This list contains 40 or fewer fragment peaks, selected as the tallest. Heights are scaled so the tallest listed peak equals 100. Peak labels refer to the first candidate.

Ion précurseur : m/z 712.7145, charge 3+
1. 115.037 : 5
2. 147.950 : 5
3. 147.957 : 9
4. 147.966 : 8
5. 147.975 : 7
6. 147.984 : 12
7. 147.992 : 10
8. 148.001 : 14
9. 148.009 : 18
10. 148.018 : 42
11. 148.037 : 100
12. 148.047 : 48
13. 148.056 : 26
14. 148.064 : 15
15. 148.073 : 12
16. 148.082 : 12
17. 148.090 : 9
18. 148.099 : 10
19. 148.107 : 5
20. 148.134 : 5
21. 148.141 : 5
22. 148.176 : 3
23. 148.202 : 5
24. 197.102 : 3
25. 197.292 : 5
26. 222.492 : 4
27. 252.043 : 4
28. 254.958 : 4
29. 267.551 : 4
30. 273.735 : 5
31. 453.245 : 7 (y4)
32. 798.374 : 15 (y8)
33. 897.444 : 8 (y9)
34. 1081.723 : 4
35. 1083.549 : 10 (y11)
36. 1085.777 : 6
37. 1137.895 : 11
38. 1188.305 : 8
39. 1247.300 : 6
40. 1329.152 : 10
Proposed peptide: LSAVEAIANAISVVSSNGPGNR(+10.01)
Confidence: 0.60
Observed mass: 2135.122 Da

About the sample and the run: This one is from Homo sapiens. Recorded for this sample: strain: Jurkat T cells with heavy-labelled Raji B cells; material: PD-1-OST affinity-purified complexes from cell lysate; extract: Strep-Tactin affinity purification. enzyme=trypsin. The spectra were recorded on Orbitrap Fusion Lumos. Note that fragments of known charge are reported as if singly charged.